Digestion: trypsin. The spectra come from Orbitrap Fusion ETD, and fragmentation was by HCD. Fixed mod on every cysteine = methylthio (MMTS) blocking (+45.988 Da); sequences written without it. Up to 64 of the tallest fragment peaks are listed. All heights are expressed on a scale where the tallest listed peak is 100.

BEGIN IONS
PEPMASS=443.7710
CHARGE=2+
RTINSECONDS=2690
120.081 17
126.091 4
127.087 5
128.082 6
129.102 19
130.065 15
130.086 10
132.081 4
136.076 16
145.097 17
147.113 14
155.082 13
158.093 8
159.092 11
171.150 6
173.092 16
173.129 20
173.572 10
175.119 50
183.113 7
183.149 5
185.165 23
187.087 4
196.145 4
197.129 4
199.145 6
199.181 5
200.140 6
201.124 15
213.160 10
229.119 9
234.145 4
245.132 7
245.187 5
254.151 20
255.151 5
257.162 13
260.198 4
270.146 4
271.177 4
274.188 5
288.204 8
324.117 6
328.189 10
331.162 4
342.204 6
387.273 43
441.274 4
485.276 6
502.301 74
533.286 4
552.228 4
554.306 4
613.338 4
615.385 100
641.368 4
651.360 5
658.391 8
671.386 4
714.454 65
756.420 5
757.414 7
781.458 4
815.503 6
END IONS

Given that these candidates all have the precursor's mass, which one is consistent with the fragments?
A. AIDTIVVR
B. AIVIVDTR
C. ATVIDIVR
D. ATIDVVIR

ATVIDIVR, listed as C.

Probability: 0.99
Annotated peaks: 175.12 = y1, 274.19 = y2, 387.27 = y3, 502.30 = y4, 615.39 = y5, 714.45 = y6, 815.50 = y7, 173.09 = b2, 158.09 = y1-NH3, 257.16 = y2-NH3, 485.28 = y4-NH3, 155.08 = b2-H2O, 254.15 = b3-H2O, 145.10 = a2, 173.13 = internal-TV-CO, 183.11 = internal-TV-H2O, 185.17 = internal-VI-CO, 201.12 = internal-TV, 213.16 = internal-VI, 229.12 = internal-ID, 328.19 = internal-VID, 342.20 = internal-IDI, 441.27 = internal-VIDI